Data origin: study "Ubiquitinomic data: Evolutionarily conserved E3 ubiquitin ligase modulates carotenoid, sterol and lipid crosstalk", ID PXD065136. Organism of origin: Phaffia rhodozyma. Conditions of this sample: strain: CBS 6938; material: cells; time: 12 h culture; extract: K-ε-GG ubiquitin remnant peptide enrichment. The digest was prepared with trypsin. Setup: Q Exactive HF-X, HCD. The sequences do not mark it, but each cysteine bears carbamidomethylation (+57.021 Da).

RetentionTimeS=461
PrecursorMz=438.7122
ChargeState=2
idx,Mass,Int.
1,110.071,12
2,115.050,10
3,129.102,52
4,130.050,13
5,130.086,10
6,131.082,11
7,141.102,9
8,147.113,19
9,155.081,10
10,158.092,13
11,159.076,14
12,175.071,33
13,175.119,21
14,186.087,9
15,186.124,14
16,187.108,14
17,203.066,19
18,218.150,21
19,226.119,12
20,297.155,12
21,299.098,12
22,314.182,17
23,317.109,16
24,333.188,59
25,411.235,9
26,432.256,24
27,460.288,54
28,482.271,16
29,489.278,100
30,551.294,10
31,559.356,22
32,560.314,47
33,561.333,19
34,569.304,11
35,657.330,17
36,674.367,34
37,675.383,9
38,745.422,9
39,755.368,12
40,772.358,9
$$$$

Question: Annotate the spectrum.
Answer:
y1 175.119
y3 333.188
y4 432.256
y5 489.278
y6 560.314
b2 203.066
b3 317.109
y1-NH3 158.092
y7-NH3 657.330
b3-H2O 299.098
a2 175.071
internal GT-CO 131.082
internal GT 159.076
internal NA 186.087

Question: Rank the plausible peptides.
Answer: DSNAGVGTR (prob. 0.99)

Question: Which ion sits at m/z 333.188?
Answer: The peak at m/z 333.188 is y3: the last 3 residues (GTR), charge 1+.

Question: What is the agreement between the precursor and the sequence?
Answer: Error +0.2 ppm vs. calculated m/z 438.7121.

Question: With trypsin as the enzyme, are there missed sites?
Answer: No missed sites.

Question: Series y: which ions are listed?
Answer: y1, y3, y4, y5 and y6.